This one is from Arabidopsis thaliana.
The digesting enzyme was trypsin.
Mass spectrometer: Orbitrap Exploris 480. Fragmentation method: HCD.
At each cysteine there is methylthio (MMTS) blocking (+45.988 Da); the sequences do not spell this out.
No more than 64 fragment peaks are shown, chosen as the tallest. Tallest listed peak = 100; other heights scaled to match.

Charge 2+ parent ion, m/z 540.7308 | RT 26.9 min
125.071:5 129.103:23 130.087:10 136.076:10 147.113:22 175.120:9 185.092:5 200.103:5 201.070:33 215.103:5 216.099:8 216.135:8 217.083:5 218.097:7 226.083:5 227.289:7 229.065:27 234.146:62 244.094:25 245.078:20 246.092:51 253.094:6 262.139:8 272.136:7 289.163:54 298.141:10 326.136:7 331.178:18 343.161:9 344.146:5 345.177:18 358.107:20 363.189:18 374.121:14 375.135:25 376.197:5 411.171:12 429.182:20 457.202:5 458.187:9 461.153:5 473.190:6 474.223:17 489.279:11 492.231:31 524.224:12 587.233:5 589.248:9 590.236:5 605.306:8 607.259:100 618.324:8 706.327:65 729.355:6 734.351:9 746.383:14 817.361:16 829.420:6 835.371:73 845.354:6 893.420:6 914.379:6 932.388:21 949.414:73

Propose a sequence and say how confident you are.
MNEVDEESK (99%)

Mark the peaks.
- 129.103: y1-H2O+
- 130.087: y1-NH3+
- 147.113: y1+
- 215.103: int(VD)
- 216.099: int(NE-CO)
- 216.135: y2-H2O+
- 217.083: int(ES)
- 218.097: a2+
- 226.083: int(NE-H2O)
- 229.065: b2-NH3+
- 234.146: y2+
- 244.094: int(NE)
- 245.078: int(DE)
- 246.092: b2+
- 326.136: int(EVD-H2O)
- 343.161: int(NEV)
- 344.146: int(EVD)
- 345.177: y3-H2O+
- 358.107: b3-NH3+
- 363.189: y3+
- 374.121: int(DEE)
- 375.135: b3+
- 458.187: int(NEVD)
- 461.153: int(DEES)
- 473.190: int(EVDE)
- 474.223: y4-H2O+
- 492.231: y4+
- 589.248: y5-H2O+
- 590.236: y5-NH3+
- 607.259: y5+
- 706.327: y6+
- 817.361: y7-H2O+
- 835.371: y7+
- 932.388: y8-NH3+
- 949.414: y8+

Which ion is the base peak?
The ion y5+ accounts for m/z 607.259: the last 5 residues (DEESK), charge 1+.

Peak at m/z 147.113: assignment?
m/z 147.113: y1+, the last residue (K), charge 1+.

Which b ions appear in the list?
b2 and b3.